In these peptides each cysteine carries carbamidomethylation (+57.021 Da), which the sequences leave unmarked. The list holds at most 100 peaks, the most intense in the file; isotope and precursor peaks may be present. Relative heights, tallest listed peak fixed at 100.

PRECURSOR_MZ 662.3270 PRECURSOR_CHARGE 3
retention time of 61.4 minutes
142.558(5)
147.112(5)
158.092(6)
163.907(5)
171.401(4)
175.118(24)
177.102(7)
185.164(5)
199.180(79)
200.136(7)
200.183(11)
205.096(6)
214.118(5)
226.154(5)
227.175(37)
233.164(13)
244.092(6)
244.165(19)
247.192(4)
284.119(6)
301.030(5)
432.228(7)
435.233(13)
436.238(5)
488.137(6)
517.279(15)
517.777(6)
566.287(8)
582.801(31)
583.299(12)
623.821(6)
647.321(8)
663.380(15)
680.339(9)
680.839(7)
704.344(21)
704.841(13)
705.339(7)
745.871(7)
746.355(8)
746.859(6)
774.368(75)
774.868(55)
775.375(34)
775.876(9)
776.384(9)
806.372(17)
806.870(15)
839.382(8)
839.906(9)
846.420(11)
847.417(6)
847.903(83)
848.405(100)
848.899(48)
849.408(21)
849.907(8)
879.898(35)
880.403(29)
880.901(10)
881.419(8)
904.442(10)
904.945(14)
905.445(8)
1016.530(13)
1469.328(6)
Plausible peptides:
1. ILFGM(ox)NEMGLASNRPYR (99%)
PTMs: oxidation on M5; Precursor error: -3.4 ppm; Intensity explained: 79%; Source protein: DNA gyrase subunit A (gyrA, A0A0K2G694); Residues: 47-63; Organism: Nitrospira moscoviensis
Peaks accounted for: y15-CH4SO++ isotope = 848.405, y15-CH4SO++ = 847.903, a2 = 199.180, y14-CH4SO++ = 774.368, y14-CH4SO++ isotope = 774.868, y15-CH4SO++ 2nd isotope = 848.899, b2 = 227.175, y15++ = 879.898, y14-CH4SO++ 2nd isotope = 775.375, y10++ = 582.801, y15++ isotope = 880.403, y1 = 175.118, y12++ = 704.344, y15-CH4SO++ 3rd isotope = 849.408, y14++ = 806.372, y9++ = 517.279, y14++ isotope = 806.870, y9-NH3 = 1016.530, y12++ isotope = 704.841, y3 = 435.233, y10++ isotope = 583.299, a2 isotope = 200.183, y7-NH3 = 846.420, y15++ 2nd isotope = 880.901, y14-CH4SO++ 3rd isotope = 775.876, y11++ = 647.321, y12++ 2nd isotope = 705.339, y7++ = 432.228, internal FG-CO = 177.102, y9++ isotope = 517.777, y1-NH3 = 158.092, y7-NH3 isotope = 847.417, internal NE = 244.092, internal FG = 205.096, y3 isotope = 436.238

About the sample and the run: organism=Nitrospira moscoviensis. The protease here was trypsin. Source instrument: Q Exactive.